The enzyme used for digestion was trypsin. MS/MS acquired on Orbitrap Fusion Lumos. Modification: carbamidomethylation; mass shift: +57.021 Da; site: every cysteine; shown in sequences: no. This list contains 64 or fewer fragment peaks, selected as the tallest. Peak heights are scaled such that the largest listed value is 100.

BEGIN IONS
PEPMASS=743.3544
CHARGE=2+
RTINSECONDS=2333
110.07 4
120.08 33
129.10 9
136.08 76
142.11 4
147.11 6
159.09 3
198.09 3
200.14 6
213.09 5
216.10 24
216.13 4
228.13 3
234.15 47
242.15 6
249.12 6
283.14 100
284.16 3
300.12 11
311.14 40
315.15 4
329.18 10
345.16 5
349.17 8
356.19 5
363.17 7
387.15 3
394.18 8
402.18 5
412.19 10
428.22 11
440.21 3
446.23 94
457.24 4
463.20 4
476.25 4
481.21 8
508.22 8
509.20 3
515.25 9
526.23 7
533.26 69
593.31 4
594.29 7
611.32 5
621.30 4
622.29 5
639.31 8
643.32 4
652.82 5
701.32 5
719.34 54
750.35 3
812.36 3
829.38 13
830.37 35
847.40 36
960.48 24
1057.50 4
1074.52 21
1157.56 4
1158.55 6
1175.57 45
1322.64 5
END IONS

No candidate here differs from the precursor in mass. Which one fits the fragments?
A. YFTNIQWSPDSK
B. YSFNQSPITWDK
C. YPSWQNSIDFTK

A.

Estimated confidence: almost certain
Peak assignments:
147.11,y1+
234.15,y2+
349.17,y3+
446.23,y4+
533.26,y5+
719.34,y6+
847.40,y7+
960.48,y8+
1074.52,y9+
1175.57,y10+
1322.64,y11+
311.14,b2+
412.19,b3+
526.23,b4+
639.31,b5+
129.10,y1-H2O+
216.13,y2-H2O+
428.22,y4-H2O+
515.25,y5-H2O+
701.32,y6-H2O+
829.38,y7-H2O+
830.37,y7-NH3+
1057.50,y9-NH3+
1157.56,y10-H2O+
1158.55,y10-NH3+
652.82,y11-H2O++
394.18,b3-H2O+
508.22,b4-H2O+
509.20,b4-NH3+
621.30,b5-H2O+
622.29,b5-NH3+
750.35,b6-NH3+
283.14,a2+
611.32,a5+
198.09,internal TN-H2O
200.14,internal NI-CO
213.09,internal PD
216.10,internal TN
228.13,internal NI
242.15,internal IQ
249.12,internal FT
300.12,internal SPD
315.15,internal QW
329.18,internal TNI
345.16,internal FTN-H2O
356.19,internal NIQ
363.17,internal FTN
387.15,internal SPDS
402.18,internal QWS
457.24,internal TNIQ
476.25,internal FTNI
120.08,imm(F)
136.08,imm(Y)
159.09,imm(W)